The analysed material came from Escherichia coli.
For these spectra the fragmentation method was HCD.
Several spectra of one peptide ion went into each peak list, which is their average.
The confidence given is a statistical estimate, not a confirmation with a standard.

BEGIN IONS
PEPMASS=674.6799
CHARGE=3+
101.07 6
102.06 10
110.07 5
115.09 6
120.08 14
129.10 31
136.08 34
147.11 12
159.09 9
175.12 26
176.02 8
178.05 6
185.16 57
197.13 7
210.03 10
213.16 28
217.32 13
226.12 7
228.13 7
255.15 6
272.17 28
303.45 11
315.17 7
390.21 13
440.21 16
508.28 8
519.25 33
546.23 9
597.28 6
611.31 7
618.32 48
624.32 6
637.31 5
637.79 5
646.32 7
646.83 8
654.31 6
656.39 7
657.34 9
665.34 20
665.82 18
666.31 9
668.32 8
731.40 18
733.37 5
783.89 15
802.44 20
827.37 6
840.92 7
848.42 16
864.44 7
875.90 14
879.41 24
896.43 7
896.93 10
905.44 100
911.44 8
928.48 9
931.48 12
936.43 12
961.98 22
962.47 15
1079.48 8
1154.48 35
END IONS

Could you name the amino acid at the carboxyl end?
The residue is arginine (R).

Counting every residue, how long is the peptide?
Peptide length = 17 residues.

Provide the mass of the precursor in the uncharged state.
The expression (m/z − 1.00728) × 3 evaluates to 2021.018 Da.

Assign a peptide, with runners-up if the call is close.
VLNETRSQYEALVETNR (confidence 99%)

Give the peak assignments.
175.12 (y1), 390.21 (y3), 519.25 (y4), 618.32 (y5), 731.40 (y6), 802.44 (y7), 931.48 (y8), 733.37 (y12^2), 783.89 (y13^2), 848.42 (y14^2), 905.44 (y15^2), 961.98 (y16^2), 213.16 (b2), 928.48 (b8), 646.32 (b11^2), 896.43 (y15-18^2), 896.93 (y15-17^2), 637.31 (b11-18^2), 185.16 (a2), 228.13 (internal-LN), 101.07 (Imm-Q), 102.06 (Imm-E), 136.08 (Imm-Y), 646.83 (b11^2 iso1), 962.47 (y16^2 iso1)

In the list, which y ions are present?
y1, y3, y4, y5, y6, y7, y8, y12, y13, y14, y15 and y16.